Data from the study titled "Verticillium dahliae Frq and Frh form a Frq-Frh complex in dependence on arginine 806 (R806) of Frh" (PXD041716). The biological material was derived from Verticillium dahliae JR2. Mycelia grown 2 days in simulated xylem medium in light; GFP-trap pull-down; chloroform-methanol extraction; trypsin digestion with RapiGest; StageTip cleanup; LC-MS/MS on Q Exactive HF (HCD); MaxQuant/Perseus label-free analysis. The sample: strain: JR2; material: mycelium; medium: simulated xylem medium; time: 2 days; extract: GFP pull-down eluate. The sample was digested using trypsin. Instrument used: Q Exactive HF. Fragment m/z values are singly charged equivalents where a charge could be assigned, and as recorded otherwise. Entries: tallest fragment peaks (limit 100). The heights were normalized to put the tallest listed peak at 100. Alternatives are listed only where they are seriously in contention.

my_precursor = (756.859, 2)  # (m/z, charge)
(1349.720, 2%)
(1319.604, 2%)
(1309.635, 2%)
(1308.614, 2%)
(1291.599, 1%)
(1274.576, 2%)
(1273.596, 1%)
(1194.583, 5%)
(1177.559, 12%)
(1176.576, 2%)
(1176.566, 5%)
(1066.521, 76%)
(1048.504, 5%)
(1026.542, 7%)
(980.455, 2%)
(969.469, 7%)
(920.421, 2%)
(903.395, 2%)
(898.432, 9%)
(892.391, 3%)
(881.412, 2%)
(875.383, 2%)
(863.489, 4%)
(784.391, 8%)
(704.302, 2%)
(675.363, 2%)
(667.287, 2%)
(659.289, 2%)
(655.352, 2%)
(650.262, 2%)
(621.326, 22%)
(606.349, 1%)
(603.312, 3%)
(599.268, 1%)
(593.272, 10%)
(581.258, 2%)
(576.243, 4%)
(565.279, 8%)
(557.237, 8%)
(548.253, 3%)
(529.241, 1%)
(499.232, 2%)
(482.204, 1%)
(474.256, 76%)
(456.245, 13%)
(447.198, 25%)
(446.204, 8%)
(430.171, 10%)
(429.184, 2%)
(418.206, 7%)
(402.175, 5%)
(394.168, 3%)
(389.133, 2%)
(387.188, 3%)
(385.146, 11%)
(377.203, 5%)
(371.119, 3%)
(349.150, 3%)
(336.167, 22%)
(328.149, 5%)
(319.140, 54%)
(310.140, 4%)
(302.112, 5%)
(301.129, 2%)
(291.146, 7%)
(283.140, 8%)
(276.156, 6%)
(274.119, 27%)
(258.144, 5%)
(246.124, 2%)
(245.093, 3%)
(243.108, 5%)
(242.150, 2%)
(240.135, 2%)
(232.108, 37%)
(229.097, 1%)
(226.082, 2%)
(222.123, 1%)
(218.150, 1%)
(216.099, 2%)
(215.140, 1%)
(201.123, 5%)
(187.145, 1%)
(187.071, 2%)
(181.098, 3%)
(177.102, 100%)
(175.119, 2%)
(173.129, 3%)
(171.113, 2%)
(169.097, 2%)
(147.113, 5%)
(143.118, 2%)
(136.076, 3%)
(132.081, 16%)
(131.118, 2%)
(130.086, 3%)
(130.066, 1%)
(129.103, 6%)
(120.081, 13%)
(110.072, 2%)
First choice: [+57.0215]-FNQPANYFPTEK - 55%
Measured neutral mass: 1511.703 Da
Marked peaks: y1 at 147.113, y2 at 276.156, y3 at 377.203, y4 at 474.256, y5 at 621.326, y6 at 784.391, y7 at 898.432, y8 at 969.469, y9 at 1066.521, y10 at 1194.583, y11 at 1308.614, b2 at 319.140, b3 at 447.198, b7 at 892.391, y1-H2O at 129.103, y1-NH3 at 130.086, y2-H2O at 258.144, y4-H2O at 456.245, y5-H2O at 603.312, y7-NH3 at 881.412, y9-H2O at 1048.504, y10-H2O at 1176.566, y10-NH3 at 1177.559, y11-NH3 at 1291.599, b2-H2O at 301.129, b2-NH3 at 302.112, b3-H2O at 429.184, b3-NH3 at 430.171, a1 at 177.102, a2 at 291.146, internal-PA at 169.097, internal-NQ at 243.108, internal-PAN at 283.140, internal-PTE-H2O at 310.140, internal-PTE at 328.149, internal-ANY at 349.150, internal-PANY at 446.204, internal-PANYF at 593.272, immonium F at 120.081, immonium Y at 136.076